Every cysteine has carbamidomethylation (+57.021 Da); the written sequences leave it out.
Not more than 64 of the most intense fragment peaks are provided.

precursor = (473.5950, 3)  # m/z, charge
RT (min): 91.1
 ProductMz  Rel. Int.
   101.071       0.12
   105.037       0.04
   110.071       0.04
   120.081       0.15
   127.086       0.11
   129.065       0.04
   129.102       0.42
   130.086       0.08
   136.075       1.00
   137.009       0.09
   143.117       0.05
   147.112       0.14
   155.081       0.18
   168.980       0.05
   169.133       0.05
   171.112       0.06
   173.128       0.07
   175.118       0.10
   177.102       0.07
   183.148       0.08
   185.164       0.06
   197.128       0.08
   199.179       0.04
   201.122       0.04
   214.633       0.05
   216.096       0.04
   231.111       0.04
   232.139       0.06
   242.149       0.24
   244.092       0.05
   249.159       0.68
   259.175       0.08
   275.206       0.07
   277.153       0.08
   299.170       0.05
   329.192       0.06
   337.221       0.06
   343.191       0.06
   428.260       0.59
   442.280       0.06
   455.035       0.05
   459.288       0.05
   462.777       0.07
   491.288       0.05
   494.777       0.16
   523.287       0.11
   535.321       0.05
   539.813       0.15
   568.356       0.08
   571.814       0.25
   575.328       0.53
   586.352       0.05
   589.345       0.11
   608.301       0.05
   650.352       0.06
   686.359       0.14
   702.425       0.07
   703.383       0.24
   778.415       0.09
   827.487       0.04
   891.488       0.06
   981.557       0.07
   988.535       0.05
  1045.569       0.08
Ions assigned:
- 101.07: Imm-Q
- 129.10: y1-H2O
- 130.09: y1-NH3
- 136.08: Imm-Y
- 147.11: y1
- 249.16: a2
- 275.21: y2
- 277.15: b2
- 462.78: y8-CH4SO++
- 491.29: y9-CH4SO++
- 494.78: y8++
- 523.29: y9++
- 535.32: y4
- 539.81: y10-CH4SO++
- 571.81: y10++
- 586.35: y5-CH4SO
- 608.30: int. PGPLQD
- 650.35: y5
- 778.42: y6
- 891.49: y7
- 988.54: y8
- 1045.57: y9
Matches: {"YLPGPLQDM[Oxidation]LKK": "firm"}
Modified residues: oxidation on M9 | Formula: C65H107N15O18S | Matched intensity: 48%

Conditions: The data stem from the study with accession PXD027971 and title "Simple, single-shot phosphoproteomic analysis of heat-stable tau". Species in the dataset: Macaca mulatta and Rattus norvegicus. For digestion, trypsin was used. Mass spectrometer used: Q Exactive.